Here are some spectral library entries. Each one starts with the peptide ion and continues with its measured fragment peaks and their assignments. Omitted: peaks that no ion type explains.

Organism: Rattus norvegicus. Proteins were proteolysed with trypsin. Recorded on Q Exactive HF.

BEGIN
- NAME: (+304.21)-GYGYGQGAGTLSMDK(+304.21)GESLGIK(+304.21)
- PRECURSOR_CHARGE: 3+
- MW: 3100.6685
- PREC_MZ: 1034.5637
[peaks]
(305.214, 38.1) whole tag / (362.236, 24.4) b(1) /
(451.320, 95.5) y(1) / (525.299, 34.5) b(2) /
(582.321, 27.6) b(3) / (621.426, 71.5) y(3) /
(717.389, 22.6) a(4) / (734.511, 28.1) y(4) /
(745.385, 58.9) b(4) / (802.406, 30.6) b(5) /
(821.541, 52.2) y(5) / (930.464, 56.8) b(6) /
(987.485, 25.3) b(7) / (1007.607, 49.1) y(7) /
(1058.523, 48.9) b(8) / (1115.546, 23.1) b(9) /
(1216.592, 30.5) b(10) / (1329.679, 21.6) b(11) /
(1416.711, 17.7) b(12) / (1439.910, 100.0) y(8) /
(1554.936, 30.7) y(9) / (1662.777, 58.4) b(14) /
(1773.007, 46.3) y(11) / (2095.074, 29.7) b(15) /
(2172.221, 25.6) y(16) / (2281.136, 33.4) b(17) /
(2357.299, 33.1) y(18) / (2481.261, 25.1) b(19) /
(2577.388, 17.2) y(20) / (2623.355, 18.7) a(21) /
(2651.361, 35.0) b(21)
END
Confidence in the match: firm, 99%

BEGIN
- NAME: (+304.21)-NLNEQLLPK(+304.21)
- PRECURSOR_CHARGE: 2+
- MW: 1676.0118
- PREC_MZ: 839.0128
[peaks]
(305.215, 23.4) whole tag / (419.258, 16.1) b(1) /
(451.320, 42.2) y(1) / (532.342, 10.0) b(2) /
(548.373, 100.0) y(2) / (646.385, 11.4) b(3) /
(661.457, 17.0) y(3) / (774.543, 5.7) y(4) /
(775.427, 20.1) b(4) / (830.506, 4.9) parent-NH3++ /
(875.489, 6.4) a(5) / (903.485, 42.6) b(5) /
(988.576, 4.3) a(6) / (989.578, 4.7) a(6) iso1 /
(999.546, 5.1) b(6)-NH3 / (1016.570, 53.2) b(6) /
(1101.662, 5.3) a(7) / (1112.628, 6.3) b(7)-NH3 /
(1129.654, 52.5) b(7) / (1226.709, 4.6) b(8)
END
Confidence in the match: firm, 99%